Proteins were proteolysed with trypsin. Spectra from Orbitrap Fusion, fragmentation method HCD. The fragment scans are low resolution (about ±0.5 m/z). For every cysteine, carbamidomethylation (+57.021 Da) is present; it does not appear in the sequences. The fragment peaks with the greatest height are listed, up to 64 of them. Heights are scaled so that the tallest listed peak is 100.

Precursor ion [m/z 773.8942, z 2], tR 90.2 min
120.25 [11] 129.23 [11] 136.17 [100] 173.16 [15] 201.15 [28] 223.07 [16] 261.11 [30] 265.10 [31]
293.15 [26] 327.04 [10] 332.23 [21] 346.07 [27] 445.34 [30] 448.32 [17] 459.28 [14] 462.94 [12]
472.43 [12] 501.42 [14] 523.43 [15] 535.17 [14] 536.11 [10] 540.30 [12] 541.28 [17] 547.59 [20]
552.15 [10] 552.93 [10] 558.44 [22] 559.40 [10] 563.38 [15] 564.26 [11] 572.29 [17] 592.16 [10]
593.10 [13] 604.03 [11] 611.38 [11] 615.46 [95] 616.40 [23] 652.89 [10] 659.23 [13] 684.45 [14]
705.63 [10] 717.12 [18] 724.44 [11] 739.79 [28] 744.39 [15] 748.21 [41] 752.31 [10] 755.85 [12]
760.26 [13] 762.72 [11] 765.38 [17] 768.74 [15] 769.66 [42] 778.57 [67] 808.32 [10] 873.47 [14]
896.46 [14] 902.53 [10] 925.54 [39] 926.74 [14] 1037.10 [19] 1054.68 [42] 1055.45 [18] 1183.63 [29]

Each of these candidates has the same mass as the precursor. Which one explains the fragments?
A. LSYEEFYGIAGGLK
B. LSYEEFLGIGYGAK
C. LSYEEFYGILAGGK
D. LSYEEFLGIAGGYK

C, LSYEEFYGILAGGK. Totals of matched b and y ions: 12 for A, 9 for B, 14 for C and 9 for D.

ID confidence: confident
Fragment assignments: imm(Y) = 136.17 | y7+ = 615.46 | y8+ = 778.57 | y10+ = 1054.68 | y9+ = 925.54 | y5+ = 445.34 | y3+ = 261.11 | y11+ = 1183.63 | b2+ = 201.15 | y7+ isotope = 616.40 | y6+ = 558.44 | y4+ = 332.23 | a2+ = 173.16 | y9+ isotope = 926.74 | y1-H2O+ = 129.23 | imm(F) = 120.25 | y6+ isotope = 559.40